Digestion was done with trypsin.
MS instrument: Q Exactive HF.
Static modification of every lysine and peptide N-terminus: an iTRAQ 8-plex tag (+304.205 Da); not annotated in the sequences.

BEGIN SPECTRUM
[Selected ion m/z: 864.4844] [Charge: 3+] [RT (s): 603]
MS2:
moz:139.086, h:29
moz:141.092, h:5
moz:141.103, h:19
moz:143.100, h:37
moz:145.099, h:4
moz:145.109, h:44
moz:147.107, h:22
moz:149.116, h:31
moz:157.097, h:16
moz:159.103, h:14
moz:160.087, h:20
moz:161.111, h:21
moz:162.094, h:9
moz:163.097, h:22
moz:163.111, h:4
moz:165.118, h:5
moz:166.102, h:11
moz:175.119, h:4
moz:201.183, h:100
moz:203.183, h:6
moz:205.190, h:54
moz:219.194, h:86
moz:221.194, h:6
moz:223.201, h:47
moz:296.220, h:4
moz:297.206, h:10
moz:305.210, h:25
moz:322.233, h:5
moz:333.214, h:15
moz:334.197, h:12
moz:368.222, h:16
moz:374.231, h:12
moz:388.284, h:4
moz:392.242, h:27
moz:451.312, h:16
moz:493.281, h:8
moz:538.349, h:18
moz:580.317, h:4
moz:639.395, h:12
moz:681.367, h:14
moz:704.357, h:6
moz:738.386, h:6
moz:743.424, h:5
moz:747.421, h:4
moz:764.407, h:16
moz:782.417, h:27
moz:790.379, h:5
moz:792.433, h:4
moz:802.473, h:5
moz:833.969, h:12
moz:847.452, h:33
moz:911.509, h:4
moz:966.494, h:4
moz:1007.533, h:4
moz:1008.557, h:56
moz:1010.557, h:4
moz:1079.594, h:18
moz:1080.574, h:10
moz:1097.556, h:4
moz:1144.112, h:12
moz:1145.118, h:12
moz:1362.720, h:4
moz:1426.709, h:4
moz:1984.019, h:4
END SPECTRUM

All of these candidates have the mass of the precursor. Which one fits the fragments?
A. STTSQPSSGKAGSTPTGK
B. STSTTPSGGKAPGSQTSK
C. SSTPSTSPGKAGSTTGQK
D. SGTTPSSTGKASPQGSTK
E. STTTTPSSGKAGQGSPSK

B, i.e. STSTTPSGGKAPGSQTSK. Counting the matched b and y ions gives 3 for A, 12 for B, 5 for C, 6 for D and 3 for E.

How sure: 99%
Annotated peaks: 451.312 = y1 | 538.349 = y2 | 639.395 = y3 | 911.509 = y6 | 1008.557 = y7 | 1079.594 = y8 | 392.242 = b1 | 493.281 = b2 | 580.317 = b3 | 681.367 = b4 | 782.417 = b5 | 966.494 = b7 | 792.433 = b11++ | 764.407 = b5-H2O | 802.473 = int(PSGGKA) | 305.210 = intact tag